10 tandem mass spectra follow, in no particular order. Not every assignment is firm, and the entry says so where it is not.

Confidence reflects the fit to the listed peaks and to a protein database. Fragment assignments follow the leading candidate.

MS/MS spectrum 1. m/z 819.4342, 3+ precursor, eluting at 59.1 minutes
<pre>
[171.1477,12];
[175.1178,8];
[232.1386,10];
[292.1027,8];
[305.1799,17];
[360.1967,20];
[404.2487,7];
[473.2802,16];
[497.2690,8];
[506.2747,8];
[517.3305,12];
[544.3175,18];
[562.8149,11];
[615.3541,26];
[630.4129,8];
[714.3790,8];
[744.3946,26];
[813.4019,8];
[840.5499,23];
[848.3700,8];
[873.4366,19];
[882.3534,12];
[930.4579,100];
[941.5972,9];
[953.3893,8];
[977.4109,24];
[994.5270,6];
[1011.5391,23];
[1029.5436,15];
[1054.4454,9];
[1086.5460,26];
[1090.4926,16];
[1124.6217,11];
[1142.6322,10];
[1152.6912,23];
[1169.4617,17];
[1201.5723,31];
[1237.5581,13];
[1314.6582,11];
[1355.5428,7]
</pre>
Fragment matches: 175.1178 (y1 +R); 232.1386 (y2 +G); 360.1967 (y3 +Q); 473.2802 (y4 +I); 544.3175 (y5 +A); 615.3541 (y6 +A); 744.3946 (y7 +E); 873.4366 (y8 +E); 930.4579 (y9 +G); 1086.5460 (y11 +GV); 1201.5723 (y12 +D); 1314.6582 (y13 +I); 1029.5436 (b9); 1142.6322 (b10 +I); 714.3790 (b13²⁺ +IDG); 1011.5391 (b9-H2O); 506.2747 (b9-H2O²⁺); 1124.6217 (b10-H2O); 562.8149 (b10-H2O²⁺)
Assignment: (carb)-VIINKDTTTIIDGVGEEAAIQGR
P(correct): 0.80

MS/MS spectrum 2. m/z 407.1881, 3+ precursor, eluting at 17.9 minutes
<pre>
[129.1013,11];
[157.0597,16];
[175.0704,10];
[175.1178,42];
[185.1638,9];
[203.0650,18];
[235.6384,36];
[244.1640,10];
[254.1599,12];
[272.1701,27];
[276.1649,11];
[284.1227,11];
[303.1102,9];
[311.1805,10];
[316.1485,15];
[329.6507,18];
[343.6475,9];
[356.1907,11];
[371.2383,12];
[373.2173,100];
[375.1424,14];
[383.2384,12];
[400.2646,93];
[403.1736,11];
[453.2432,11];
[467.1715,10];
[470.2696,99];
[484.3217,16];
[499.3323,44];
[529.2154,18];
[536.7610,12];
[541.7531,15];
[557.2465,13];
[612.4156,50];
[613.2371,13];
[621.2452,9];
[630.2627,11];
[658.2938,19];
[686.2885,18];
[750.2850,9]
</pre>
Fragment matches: 175.1178 (y1 +R); 276.1649 (y2 +T); 373.2173 (y3 +P); 470.2696 (y4 +P); 235.6384 (y4²⁺); 536.7610 (y9²⁺); 467.1715 (b3 +M(ox)M(diox)R); 621.2452 (b5 +PG); 750.2850 (b6 +E); 356.1907 (y3-NH3); 453.2432 (y4-NH3); 403.1736 (b3-CH4SO); 557.2465 (b5-CH4SO); 686.2885 (b6-CH4SO); 284.1227 (internal-PGE); 311.1805 (internal-RPG)
Assignment: M(ox)M(diox)RPGEPPTR
P(correct): 0.85

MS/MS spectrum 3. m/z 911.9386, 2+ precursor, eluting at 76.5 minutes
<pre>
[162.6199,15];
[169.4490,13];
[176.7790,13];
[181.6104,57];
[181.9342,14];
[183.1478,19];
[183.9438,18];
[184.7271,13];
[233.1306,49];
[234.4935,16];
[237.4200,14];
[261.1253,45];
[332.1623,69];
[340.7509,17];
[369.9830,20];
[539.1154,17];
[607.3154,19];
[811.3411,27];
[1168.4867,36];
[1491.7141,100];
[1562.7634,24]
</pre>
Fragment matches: 811.3411 (y7); 1168.4867 (y10 +DEI); 1491.7141 (y13 +PIL); 1562.7634 (y14 +A); 261.1253 (b2 +M(ox)I); 332.1623 (b3 +A); 233.1306 (a2)
Assignment: M(ox)IAPILDEIADEYQ(deam)GK
P(correct): 0.75

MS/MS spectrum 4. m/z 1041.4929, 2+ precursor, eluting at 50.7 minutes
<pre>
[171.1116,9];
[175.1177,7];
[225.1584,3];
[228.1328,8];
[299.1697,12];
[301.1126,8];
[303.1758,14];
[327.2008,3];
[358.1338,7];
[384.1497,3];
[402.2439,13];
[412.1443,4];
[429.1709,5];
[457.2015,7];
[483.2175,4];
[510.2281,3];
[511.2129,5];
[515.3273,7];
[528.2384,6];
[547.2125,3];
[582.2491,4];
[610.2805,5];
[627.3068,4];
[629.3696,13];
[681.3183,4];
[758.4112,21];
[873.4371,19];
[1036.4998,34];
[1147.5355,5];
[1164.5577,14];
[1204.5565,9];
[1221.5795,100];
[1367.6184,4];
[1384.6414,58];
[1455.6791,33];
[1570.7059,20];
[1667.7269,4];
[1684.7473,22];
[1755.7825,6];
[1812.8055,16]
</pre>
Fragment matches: 175.1177 (y1 +R); 303.1758 (y2 +Q); 402.2439 (y3 +V); 515.3273 (y4 +L); 629.3696 (y5 +N); 758.4112 (y6 +E); 873.4371 (y7 +D); 1036.4998 (y8 +Y); 1164.5577 (y9 +Q); 1221.5795 (y10 +G); 1384.6414 (y11 +Y); 1455.6791 (y12 +A); 1570.7059 (y13 +D); 1684.7473 (y14 +N); 1755.7825 (y15 +A); 1812.8055 (y16 +G); 171.1116 (b2 +VA); 327.2008 (b4 +VG); 627.3068 (b7 +AND); 1147.5355 (y9-NH3); 1204.5565 (y10-NH3); 1367.6184 (y11-NH3); 1667.7269 (y14-NH3); 610.2805 (b7-NH3); 681.3183 (b8-NH3); 228.1328 (internal-NL); 299.1697 (internal-AVGA); 301.1126 (internal-AND); 358.1338 (internal-GAND)
Assignment: VAVGANDAYGQYDENLVQR
P(correct): 0.99

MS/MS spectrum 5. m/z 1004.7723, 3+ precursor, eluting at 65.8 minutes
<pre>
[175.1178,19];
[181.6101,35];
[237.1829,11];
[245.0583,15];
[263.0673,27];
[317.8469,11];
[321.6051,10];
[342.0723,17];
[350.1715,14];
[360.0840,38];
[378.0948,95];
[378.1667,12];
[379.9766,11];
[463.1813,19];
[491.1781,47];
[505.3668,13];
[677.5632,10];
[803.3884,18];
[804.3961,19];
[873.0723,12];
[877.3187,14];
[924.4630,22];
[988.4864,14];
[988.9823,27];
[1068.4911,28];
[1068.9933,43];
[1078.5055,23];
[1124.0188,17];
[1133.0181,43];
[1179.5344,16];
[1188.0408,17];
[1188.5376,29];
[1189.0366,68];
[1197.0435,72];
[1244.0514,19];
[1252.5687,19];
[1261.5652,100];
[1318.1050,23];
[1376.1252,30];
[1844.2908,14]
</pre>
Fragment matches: 175.1178 (y1 +R); 1078.5055 (y9); 803.3884 (y13²⁺); 988.4864 (y16²⁺ +EQL); 1068.4911 (y17²⁺ +C(cam)); 1133.0181 (y18²⁺ +E); 1197.0435 (y19²⁺ +Q); 1261.5652 (y20²⁺ +E); 1318.1050 (y21²⁺ +L); 263.0673 (b2 +(fo)-SM(ox)); 378.0948 (b3 +D); 491.1781 (b4 +L); 877.3187 (b7 +EQE); 1124.0188 (y18-H2O²⁺); 1188.0408 (y19-H2O²⁺); 1188.5376 (y19-NH3²⁺); 1252.5687 (y20-H2O²⁺); 245.0583 (b2-H2O); 360.0840 (b3-H2O); 463.1813 (a4); 988.9823 (y16²⁺ 13C); 1068.9933 (y17²⁺ 13C); 1189.0366 (y19-NH3²⁺ 13C)
Assignment: (fo)-SM(ox)DLEQEC(cam)EQLREELNETNSETKR
P(correct): 0.40

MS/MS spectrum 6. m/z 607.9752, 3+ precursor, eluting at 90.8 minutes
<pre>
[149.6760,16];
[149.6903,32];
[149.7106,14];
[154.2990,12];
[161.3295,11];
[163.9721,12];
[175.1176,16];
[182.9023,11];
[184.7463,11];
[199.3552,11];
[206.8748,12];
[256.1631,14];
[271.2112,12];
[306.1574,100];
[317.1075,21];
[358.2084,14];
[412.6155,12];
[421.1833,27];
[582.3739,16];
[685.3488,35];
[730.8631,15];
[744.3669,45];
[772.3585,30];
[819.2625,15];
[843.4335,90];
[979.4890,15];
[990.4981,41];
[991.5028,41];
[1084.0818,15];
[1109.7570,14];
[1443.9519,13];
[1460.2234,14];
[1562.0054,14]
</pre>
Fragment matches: 175.1176 (y1 +R); 306.1574 (y2 +M); 421.1833 (y3 +D); 744.3669 (y6 +N(-nh3)LL); 843.4335 (y7 +V); 990.4981 (y8 +F); 256.1631 (b3 +VGV); 685.3488 (b7); 979.4890 (b9 +FF); 317.1075 (internal-SND); 991.5028 (y8 13C)
Assignment: VGVLSNDFFVN(-nh3)LLDMR
P(correct): 0.70

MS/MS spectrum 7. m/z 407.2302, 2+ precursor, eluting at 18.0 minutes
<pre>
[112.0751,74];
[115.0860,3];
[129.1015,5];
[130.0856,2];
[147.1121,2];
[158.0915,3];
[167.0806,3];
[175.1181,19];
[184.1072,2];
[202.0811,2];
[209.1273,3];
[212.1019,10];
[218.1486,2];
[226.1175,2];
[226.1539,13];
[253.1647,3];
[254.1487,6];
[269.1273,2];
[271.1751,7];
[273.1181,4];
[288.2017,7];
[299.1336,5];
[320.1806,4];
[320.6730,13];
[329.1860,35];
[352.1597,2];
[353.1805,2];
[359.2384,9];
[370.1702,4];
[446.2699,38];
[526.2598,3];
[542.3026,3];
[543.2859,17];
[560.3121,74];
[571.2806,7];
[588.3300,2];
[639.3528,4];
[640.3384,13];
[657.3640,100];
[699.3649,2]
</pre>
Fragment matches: 175.1181 (y1 +R); 288.2017 (y2 +L); 359.2384 (y3 +A); 446.2699 (y4 +S); 560.3121 (y5 +N); 657.3640 (y6 +P); 329.1860 (y6²⁺); 254.1487 (b2 +(fo)-KP); 526.2598 (b5 +NSA); 158.0915 (y1-NH3); 271.1751 (y2-NH3); 542.3026 (y5-H2O); 543.2859 (y5-NH3); 640.3384 (y6-NH3); 320.6730 (y6-NH3²⁺); 129.1015 (a1); 226.1539 (a2); 184.1072 (internal-PN-CO); 202.0811 (internal-NS); 212.1019 (internal-PN); 273.1181 (internal-NSA); 299.1336 (internal-PNS); 370.1702 (internal-PNSA)
Assignment: (fo)-KPNSALR
P(correct): 0.65
Alternative assignments: K(fo)PNSALR (prob. 0.25)

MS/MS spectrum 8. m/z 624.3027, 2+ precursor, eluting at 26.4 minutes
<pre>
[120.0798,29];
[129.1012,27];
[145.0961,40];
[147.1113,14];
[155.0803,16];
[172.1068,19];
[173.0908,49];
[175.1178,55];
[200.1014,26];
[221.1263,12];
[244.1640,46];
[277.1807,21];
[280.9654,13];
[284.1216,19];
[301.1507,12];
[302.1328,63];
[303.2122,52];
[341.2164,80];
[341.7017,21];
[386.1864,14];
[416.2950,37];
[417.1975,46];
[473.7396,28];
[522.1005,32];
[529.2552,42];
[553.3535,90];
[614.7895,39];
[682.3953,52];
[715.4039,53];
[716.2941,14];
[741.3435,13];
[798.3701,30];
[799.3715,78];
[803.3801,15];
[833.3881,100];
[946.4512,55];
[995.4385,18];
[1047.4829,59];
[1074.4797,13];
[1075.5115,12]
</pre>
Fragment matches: 175.1178 (y1 +R); 303.2122 (y2 +K); 416.2950 (y3 +L); 553.3535 (y4 +H); 682.3953 (y5 +E); 341.7017 (y5²⁺); 833.3881 (y6 +C(triox)); 417.1975 (y6²⁺); 473.7396 (y7²⁺ +I); 1075.5115 (y8 +E); 173.0908 (b2 +TA); 302.1328 (b3 +E); 529.2552 (y8-H2O²⁺); 155.0803 (b2-H2O); 284.1216 (b3-H2O); 145.0961 (a2)
Assignment: TAEIC(triox)EHLKR
P(correct): 0.90

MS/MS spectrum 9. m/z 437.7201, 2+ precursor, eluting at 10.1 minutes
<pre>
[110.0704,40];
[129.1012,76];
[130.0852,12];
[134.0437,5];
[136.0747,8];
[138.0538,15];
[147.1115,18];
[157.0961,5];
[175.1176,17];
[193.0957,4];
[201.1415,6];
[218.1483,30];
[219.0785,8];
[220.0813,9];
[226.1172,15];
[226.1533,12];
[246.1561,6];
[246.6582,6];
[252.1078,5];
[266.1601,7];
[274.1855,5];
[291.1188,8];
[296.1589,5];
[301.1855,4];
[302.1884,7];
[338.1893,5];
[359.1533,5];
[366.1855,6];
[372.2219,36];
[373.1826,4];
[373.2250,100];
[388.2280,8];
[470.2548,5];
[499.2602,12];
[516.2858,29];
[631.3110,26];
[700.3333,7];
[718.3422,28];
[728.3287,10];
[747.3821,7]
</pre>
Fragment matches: 175.1176 (y1 +R); 274.1855 (y2 +V); 388.2280 (y3 +N); 516.2858 (y4 +Q); 631.3110 (y5 +D); 718.3422 (y6 +S); 157.0961 (b1 +(fo)-K); 359.1533 (b3 +SD); 499.2602 (y4-NH3); 226.1172 (b2-H2O); 129.1012 (a1)
Assignment: (fo)-KSDQNVR
P(correct): 0.65
Alternative assignments: K(fo)SDQNVR (prob. 0.15); KS(fo)DQNVR (prob. 0.10)

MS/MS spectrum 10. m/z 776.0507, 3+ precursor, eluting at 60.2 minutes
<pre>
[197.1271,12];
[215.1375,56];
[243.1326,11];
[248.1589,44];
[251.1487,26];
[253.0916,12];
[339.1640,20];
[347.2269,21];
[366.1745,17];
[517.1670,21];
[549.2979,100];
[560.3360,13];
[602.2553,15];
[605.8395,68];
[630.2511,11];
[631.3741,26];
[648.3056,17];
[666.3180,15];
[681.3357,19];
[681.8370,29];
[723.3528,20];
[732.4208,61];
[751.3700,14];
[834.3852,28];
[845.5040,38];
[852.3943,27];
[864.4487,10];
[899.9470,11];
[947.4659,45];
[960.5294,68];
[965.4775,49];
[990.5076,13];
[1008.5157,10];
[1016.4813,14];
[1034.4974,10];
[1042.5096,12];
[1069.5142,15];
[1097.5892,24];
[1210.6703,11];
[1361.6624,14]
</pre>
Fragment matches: 248.1589 (y2 +TK); 347.2269 (y3 +V); 560.3360 (y5 +NV); 631.3741 (y6 +A); 732.4208 (y7 +T); 845.5040 (y8 +I); 960.5294 (y9 +D); 1097.5892 (y10 +H); 549.2979 (y10²⁺); 1210.6703 (y11 +L); 605.8395 (y11²⁺); 1361.6624 (y12 +C(triox)); 681.3357 (y12²⁺); 1042.5096 (y18²⁺); 243.1326 (b2 +EL); 666.3180 (b6); 852.3943 (b7 +W); 965.4775 (b8 +I); 339.1640 (b3-H2O); 648.3056 (b6-H2O); 834.3852 (b7-H2O); 947.4659 (b8-H2O); 215.1375 (a2); 251.1487 (internal-LH); 253.0916 (internal-HD); 366.1745 (internal-LHD); 517.1670 (internal-C(triox)LHD); 681.8370 (y12²⁺ 13C)
Assignment: ELNATHWIC(triox)LHDITANVVTK
P(correct): 0.90

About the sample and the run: Protein digestion was performed with trypsin. Fragment spectra were generated by HCD and measured on Orbitrap Fusion Lumos.